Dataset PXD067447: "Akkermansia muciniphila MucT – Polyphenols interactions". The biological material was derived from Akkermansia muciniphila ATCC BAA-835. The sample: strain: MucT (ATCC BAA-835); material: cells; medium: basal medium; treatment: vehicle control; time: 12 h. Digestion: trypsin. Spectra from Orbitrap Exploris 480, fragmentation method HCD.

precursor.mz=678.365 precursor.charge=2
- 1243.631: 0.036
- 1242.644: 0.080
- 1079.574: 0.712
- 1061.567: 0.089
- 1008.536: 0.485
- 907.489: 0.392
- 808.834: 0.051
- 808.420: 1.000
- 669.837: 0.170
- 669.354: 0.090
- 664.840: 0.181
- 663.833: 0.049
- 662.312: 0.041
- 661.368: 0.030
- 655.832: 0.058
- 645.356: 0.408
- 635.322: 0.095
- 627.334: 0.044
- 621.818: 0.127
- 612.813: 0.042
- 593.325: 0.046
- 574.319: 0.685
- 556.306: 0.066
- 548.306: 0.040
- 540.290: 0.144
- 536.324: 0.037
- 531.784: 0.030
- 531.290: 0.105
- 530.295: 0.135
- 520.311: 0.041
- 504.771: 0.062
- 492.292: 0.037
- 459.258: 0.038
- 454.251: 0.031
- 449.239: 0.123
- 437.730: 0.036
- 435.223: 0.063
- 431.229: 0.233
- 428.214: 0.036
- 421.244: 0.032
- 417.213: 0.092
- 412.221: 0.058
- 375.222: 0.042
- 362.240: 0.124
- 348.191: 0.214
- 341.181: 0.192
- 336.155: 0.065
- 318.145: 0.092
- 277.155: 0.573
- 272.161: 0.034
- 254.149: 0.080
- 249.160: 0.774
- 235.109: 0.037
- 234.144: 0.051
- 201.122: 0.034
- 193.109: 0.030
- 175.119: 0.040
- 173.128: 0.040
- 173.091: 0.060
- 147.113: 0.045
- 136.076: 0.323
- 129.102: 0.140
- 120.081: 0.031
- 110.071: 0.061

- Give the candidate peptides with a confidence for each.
  LYATVYAPDKSK
Conf.: secure

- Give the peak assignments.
  y1-H2O at 129.10 | imm(Y) at 136.08 | y1 at 147.11 | internal AT at 173.09 | internal TV-CO at 173.13 | internal TV at 201.12 | y2 at 234.14 | internal YA at 235.11 | a2 at 249.16 | internal ATV-H2O at 254.15 | internal ATV at 272.16 | b2 at 277.16 | internal YAT-H2O at 318.15 | internal YAT at 336.16 | internal PDK at 341.18 | b3 at 348.19 | y3 at 362.24 | internal APDK at 412.22 | a4 at 421.24 | internal PDKS at 428.21 | b4-H2O at 431.23 | internal YATV at 435.22 | b4 at 449.24 | y8^2 at 454.25 | y4-H2O at 459.26 | y9^2 at 504.77 | a5 at 520.31 | b5-H2O at 530.30 | y10-H2O^2 at 531.29 | y10^2 at 540.29 | b5 at 548.31 | y5-H2O at 556.31 | y5 at 574.32 | y11-H2O^2 at 612.81 | y11^2 at 621.82 | y6 at 645.36 | prec-H2O^2 at 669.35 | y7 at 808.42 | y8 at 907.49 | y9 at 1008.54 | y10-H2O at 1061.57 | y10 at 1079.57 | y11 at 1242.64

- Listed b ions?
  b2, b3, b4 and b5.

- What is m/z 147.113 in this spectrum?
  The peak at m/z 147.113 comes from y1, that is, the last residue (K), charge 1+.